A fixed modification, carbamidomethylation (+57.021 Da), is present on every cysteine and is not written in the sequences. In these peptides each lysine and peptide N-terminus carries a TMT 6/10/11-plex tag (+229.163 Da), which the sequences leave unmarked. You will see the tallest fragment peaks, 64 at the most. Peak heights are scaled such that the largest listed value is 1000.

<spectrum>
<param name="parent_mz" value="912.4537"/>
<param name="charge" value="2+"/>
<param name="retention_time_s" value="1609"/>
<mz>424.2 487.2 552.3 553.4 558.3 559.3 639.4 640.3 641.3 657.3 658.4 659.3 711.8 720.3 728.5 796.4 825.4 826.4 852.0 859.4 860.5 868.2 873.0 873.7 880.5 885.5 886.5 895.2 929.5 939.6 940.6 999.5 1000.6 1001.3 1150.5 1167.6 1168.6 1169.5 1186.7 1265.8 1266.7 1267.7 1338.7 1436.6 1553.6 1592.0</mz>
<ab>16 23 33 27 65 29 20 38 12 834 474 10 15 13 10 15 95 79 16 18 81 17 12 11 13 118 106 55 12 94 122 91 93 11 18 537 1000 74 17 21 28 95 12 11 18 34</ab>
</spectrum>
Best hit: AGEAPTENPAPPTQQS
How sure: high
Alternatives: nothing close
Mods: only the fixed ones
Formula: C74[13C]4H123N20[15N]O29
Error: +1.6 ppm
Matched intensity: 54%
Bond coverage: 5 of 15
Taxon: Homo sapiens
Specificity: one end was not made by the enzyme
Order taken from the database: A1-E3, P5-E7, P9-A10, P11-S16
Fragment annotation:
* 657.3 = y6+
* 825.4 = y8+
* 939.6 = y9+
* 1266.7 = y12+
* 487.2 = b3+
* 558.3 = b4+
* 885.5 = b7+
* 999.5 = b8+
* 1167.6 = b10+
* 639.4 = y6-H2O+
* 640.3 = y6-NH3+
* 559.3 = b4+ M+1
* 641.3 = y6-NH3+ M+1
* 658.4 = y6+ M+1

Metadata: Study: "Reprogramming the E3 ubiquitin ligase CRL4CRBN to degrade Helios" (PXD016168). Sample organism: Homo sapiens. Recorded for this sample: run type: fraction series; strain: Jurkat; material: cells; health: T-cell acute lymphoblastic leukemia cell line; time: 4 hours; tmt channels: vehicle (DMSO) x3, ALV1 1 µM, ALV2 1 µM; fraction: 11. The sample was digested using trypsin. MS/MS on Orbitrap Fusion Lumos, fragmentation by CID. Fragments were measured at unit resolution, so match them within 0.5 m/z.